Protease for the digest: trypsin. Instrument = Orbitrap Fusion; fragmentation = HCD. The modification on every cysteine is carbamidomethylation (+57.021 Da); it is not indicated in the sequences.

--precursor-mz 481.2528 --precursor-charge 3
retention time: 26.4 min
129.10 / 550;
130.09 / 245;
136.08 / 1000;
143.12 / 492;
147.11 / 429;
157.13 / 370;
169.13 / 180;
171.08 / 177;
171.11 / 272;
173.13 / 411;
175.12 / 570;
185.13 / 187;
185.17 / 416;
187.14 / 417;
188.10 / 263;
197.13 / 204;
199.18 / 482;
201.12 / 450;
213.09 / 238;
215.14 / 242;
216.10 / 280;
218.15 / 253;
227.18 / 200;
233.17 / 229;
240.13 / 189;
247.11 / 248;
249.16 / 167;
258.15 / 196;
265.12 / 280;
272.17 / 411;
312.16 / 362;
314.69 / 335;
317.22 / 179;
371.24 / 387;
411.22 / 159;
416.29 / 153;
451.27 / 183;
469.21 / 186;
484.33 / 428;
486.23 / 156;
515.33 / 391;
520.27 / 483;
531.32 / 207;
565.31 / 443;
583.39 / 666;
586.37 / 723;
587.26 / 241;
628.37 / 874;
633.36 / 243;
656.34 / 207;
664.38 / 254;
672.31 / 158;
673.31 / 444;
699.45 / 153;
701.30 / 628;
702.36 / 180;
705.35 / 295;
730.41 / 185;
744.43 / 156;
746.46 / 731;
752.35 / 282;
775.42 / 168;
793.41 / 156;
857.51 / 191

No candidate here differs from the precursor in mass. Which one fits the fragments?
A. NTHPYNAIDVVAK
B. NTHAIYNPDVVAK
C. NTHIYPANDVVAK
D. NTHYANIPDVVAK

Final answer: D, NTHYANIPDVVAK. Number of matched b and y ions: 6 for A, 8 for B, 6 for C and 10 for D.

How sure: 0.99
Ions assigned: {"y1 +K": 147.11, "y2 +A": 218.15, "y3 +V": 317.22, "y4 +V": 416.29, "y5 +D": 531.32, "y6 +P": 628.37, "y6++": 314.69, "b2 +NT": 216.10, "b5 +HYA": 587.26, "b6 +N": 701.30, "y1-H2O": 129.10, "y1-NH3": 130.09, "y2-NH3": 201.12, "a2": 188.10, "internal-PDV": 312.16, "internal-PDVV": 411.22, "imm(Y)": 136.08}